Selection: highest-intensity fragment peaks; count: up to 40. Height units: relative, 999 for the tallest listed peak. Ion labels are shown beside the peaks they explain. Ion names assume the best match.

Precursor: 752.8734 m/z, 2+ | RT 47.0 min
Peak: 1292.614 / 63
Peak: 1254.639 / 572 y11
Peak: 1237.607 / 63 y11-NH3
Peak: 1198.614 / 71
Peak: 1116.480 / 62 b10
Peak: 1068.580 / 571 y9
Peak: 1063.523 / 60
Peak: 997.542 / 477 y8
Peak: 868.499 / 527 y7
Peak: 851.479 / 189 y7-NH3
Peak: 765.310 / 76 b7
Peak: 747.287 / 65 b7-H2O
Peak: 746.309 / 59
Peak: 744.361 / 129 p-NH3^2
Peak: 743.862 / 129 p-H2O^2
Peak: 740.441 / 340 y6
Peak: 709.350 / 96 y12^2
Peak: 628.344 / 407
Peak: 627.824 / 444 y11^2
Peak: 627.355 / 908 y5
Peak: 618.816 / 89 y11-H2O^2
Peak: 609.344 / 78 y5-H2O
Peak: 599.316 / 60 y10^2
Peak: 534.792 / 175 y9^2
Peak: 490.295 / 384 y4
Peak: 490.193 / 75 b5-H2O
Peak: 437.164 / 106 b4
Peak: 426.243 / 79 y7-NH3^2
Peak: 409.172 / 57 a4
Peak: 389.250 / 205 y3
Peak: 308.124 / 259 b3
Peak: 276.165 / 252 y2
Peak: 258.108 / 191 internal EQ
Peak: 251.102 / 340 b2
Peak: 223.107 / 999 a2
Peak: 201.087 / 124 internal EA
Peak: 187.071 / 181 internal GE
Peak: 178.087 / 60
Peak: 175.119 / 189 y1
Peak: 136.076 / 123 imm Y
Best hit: SYGEAEQIHTITR [firm]
Molecular formula: C64H101N19O23
Calculated mass: 1503.7318 Da
Mass error: +0.3 ppm
Share of listed intensity explained: 92%
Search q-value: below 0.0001
Organism: Bacillus atrophaeus
Observed mass: 1503.732 Da
Order not shown by the fragments: none

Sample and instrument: Taxon: Bacillus atrophaeus ATCC 9372. Cleaved with trypsin. Instrument = Q Exactive HF.